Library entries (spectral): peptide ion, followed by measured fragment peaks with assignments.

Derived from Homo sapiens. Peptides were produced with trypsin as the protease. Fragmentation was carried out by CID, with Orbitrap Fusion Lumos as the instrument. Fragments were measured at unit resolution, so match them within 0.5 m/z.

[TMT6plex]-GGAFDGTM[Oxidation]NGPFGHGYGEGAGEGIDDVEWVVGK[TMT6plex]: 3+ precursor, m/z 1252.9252
433.42	5	y2
532.44	6	y3
533.25	4	?
562.28	4	b4
631.35	9	y4
677.40	37	b5
678.40	8	b5 M+1
743.90	5	?
792.83	4	?
796.46	9	b14 2+
817.49	15	y5
818.42	7	y5 M+1
824.87	4	b15 2+
906.75	9	b16 2+
919.36	4	?
946.55	5	y6
967.63	8	?
996.28	7	?
999.32	6	?
999.98	11	?
1031.38	6	?
1032.42	4	?
1045.60	22	y7
1046.75	10	y7 M+1
1055.42	6	?
1063.97	8	?
1089.44	6	?
1096.45	6	b9
1106.95	5	?
1124.69	10	?
1152.29	15	y20 2+
1153.25	9	?
1154.20	6	?
1156.76	19	b22 2+
1157.59	4	?
1160.72	37	y8
1161.62	11	y8 M+1
1187.22	5	?
1190.28	4	?
1201.44	5	?
1214.35	5	?
1220.34	7	?
1221.60	8	?
1226.15	39	?
1231.92	100	?
1232.60	7	?
1233.60	4	?
1234.59	7	?
1241.97	4	?
1267.24	9	?
1268.16	4	?
1275.66	11	y9
1276.71	5	y9 M+1
1299.26	27	b25 2+
1303.32	4	?
1325.14	5	?
1331.14	5	y24 2+
1332.01	5	?
1333.62	4	?
1347.73	5	?
1356.78	17	b26 2+
1357.53	6	?
1365.45	5	?
1374.61	5	?
1388.93	5	?
1390.38	7	?
1391.74	8	?
1397.71	5	b12
1406.50	5	?
1439.61	7	?
1445.62	13	y11
1446.71	9	y11 M+1
1454.58	4	b13
1470.88	11	b28 2+
1471.60	5	?
1499.98	4	?
1509.14	13	?
1509.83	7	?
1523.18	4	?
1532.16	10	y28-NH3 2+ or y28-H2O 2+
1534.00	4	?
1541.00	29	y28 2+
1541.72	12	?
1551.24	4	?
1564.30	9	?
1581.83	4	?
1582.63	5	?
1591.71	6	b14
1604.90	4	?
1613.44	9	b30 2+
1618.79	4	?
1631.41	5	?
1632.77	8	?
1760.10	10	y15
1761.02	10	y15 M+1
1768.76	4	?
1792.47	5	?
1793.94	4	?
1802.40	7	?
1948.10	4	?
ID confidence: high